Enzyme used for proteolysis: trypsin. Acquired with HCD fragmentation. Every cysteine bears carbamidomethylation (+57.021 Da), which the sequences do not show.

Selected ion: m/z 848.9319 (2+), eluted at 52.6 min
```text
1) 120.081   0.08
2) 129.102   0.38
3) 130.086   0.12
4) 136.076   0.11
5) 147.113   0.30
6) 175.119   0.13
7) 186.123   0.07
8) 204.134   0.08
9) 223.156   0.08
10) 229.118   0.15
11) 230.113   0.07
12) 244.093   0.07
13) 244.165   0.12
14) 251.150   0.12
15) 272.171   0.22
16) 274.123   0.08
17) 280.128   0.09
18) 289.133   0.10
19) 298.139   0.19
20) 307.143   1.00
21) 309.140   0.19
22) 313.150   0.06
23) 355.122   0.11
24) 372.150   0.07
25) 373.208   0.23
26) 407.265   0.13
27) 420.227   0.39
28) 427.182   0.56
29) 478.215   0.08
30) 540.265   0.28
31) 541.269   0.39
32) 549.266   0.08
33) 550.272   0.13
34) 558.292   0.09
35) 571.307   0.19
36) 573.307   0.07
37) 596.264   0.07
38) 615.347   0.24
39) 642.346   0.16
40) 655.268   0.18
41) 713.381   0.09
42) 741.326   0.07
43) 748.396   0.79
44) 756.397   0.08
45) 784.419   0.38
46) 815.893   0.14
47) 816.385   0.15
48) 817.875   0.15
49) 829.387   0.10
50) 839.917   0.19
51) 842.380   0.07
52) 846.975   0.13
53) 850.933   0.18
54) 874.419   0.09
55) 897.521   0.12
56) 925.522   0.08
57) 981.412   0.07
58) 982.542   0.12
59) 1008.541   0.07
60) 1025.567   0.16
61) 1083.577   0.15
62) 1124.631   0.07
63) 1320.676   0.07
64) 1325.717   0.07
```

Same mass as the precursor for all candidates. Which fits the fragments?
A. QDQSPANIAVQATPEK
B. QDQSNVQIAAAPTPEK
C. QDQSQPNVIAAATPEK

The answer is QDQSNVQIAAAPTPEK, option B. The counts of b and y ions that match are 7 for A, 11 for B and 5 for C.

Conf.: high
What each peak is: [(147.113, "y1"), (373.208, "y3"), (571.307, "y5"), (642.346, "y6"), (713.381, "y7"), (784.419, "y8"), (1025.567, "y10"), (1124.631, "y11"), (1325.717, "y13"), (244.093, "b2"), (372.150, "b3"), (129.102, "y1-18"), (130.086, "y1-17"), (1008.541, "y10-17"), (355.122, "b3-17"), (655.268, "b6-17"), (839.917, "parent-18^2+")]